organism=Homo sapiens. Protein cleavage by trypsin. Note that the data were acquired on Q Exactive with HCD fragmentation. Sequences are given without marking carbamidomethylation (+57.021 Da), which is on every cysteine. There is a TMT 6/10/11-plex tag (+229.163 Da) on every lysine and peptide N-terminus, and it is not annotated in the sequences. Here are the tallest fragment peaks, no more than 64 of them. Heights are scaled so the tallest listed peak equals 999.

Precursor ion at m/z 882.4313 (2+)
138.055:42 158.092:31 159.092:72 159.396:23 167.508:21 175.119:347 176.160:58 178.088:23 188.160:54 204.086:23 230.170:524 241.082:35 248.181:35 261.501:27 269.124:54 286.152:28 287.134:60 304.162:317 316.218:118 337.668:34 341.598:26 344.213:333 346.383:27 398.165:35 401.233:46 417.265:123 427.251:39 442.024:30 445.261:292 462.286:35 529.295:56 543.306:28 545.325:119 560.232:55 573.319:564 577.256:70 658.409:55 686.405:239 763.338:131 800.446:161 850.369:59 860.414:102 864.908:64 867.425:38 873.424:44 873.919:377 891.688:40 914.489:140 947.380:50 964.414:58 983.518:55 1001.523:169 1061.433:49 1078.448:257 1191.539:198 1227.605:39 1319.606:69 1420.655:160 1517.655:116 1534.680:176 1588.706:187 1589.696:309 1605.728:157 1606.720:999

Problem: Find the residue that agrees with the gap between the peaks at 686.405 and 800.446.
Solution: The gap is 114.041, which matches asparagine (N), residue mass 114.043.

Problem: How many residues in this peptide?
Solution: Residue count: 13.

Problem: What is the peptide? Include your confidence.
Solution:
#1 NTQINNSWGSEER: 0.99

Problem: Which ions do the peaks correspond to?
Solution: 158.09: y1-NH3, 159.09: immonium W, 175.12: y1, 230.17: tag ion, 286.15: y2-H2O, 287.13: y2-NH3, 304.16: y2, 316.22: a1, 344.21: b1, 417.27: a2, 427.25: b2-H2O, 445.26: b2, 545.33: a3, 560.23: y5-NH3, 573.32: b3, 577.26: y5, 658.41: a4, 686.41: b4, 763.34: y6, 800.45: b5, 850.37: y7, 873.42: prec-H2O++, 873.92: prec-NH3++, 914.49: b6, 947.38: y8-NH3, 964.41: y8, 983.52: b7-H2O, 1001.52: b7, 1061.43: y9-NH3, 1078.45: y9, 1191.54: y10, 1227.61: b9-NH3, 1319.61: y11, 1420.66: y12